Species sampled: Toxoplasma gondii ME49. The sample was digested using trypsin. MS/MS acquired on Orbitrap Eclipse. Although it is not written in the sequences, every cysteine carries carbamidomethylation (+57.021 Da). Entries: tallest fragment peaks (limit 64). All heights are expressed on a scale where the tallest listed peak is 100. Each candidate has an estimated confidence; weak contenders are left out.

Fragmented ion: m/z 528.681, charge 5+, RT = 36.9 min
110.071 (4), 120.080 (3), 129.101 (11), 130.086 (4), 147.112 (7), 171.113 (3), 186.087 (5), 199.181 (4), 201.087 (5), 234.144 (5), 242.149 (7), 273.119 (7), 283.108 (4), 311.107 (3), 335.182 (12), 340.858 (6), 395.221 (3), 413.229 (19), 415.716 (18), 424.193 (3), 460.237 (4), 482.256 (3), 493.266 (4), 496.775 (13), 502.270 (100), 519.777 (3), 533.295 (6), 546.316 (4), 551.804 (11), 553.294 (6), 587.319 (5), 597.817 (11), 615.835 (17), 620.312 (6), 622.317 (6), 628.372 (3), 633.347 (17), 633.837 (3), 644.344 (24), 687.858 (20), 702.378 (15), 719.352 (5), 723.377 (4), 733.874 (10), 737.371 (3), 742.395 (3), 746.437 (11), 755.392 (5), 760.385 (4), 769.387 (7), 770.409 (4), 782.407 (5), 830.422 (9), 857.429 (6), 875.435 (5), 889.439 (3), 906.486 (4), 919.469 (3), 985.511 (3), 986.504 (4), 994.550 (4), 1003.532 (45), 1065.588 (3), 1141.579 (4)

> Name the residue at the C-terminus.
Lysine, written K.

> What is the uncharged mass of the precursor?
Taking the proton mass 1.00728 off the m/z and then multiplying by 5 gives 2638.369 Da.

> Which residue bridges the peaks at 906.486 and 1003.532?
Spacing 97.046 -> proline (P), residue mass 97.053.

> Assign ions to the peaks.
147.11 [y1 +K], 234.14 [y2 +S], 622.32 [y6], 906.49 [y8 +QR], 1003.53 [y9 +P], 502.27 [y9++], 335.18 [y9+++], 551.80 [y10++ +V], 587.32 [y11++ +A], 615.84 [y12++ +G], 644.34 [y13++ +G], 687.86 [y14++ +S], 723.38 [y15++ +A], 413.23 [b3 +KFH], 994.55 [b9], 1065.59 [b10 +A], 533.30 [b10++], 597.82 [b11++ +E], 733.87 [b15++], 769.39 [b16++ +A], 129.10 [y1-H2O], 130.09 [y1-NH3], 985.51 [y9-H2O], 986.50 [y9-NH3], 395.22 [b3-H2O], 760.39 [b16-H2O++], 171.11 [internal VA], 186.09 [internal GGA], 201.09 [internal AE], 242.15 [internal VAA], 273.12 [internal ASGG], 110.07 [imm H], 120.08 [imm F]

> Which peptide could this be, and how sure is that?
KFHPDKVAAAEASGGAVPQRPSGFSK (very high, 99%)

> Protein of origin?
DnaJ domain-containing protein (TGME49_267430, S8EVU5), residues 87 to 112.